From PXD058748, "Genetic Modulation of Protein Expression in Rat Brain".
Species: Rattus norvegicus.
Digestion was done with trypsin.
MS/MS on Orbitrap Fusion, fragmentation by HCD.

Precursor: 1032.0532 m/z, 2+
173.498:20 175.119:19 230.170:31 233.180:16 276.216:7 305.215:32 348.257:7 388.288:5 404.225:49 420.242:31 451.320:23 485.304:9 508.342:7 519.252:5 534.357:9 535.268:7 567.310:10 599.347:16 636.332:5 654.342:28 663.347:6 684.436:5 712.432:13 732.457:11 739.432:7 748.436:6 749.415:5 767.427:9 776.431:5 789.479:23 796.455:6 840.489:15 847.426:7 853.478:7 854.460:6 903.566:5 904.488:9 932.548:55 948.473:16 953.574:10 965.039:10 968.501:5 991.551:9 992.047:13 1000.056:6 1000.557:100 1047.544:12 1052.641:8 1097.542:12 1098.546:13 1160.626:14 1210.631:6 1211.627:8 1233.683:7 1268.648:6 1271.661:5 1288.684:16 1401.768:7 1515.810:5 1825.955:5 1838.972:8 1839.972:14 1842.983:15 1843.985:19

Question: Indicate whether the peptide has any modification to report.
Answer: Yes. Modification(s): a TMTpro tag on the N-terminus, oxidation on M13 and a TMTpro tag on K14.

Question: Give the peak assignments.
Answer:
451.320	y1
796.455	y4
853.478	y5
420.242	b1
567.310	b2
654.342	b3
767.427	b4
854.460	b5
968.501	b7
1097.542	b8
1210.631	b9
534.357	y2-CH4SO
732.457	y4-CH4SO
789.479	y5-CH4SO
636.332	b3-H2O
749.415	b4-H2O
739.432	a4
1000.056	precursor-CH4SO(2+)
305.215	intact tag
1098.546	b8+i
1211.627	b9+i

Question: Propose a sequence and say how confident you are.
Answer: (tmtpro)-DFSISGGELGPTM(ox)K(tmtpro)
Probability correct: 99%
Runners-up: none

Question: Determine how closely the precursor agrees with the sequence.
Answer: Theoretical m/z = 1032.0524, thus error = +0.8 ppm.

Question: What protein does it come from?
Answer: Long-chain-fatty-acid--CoA ligase ACSBG1 (Acsbg1, Q924N5), residues 685 to 698.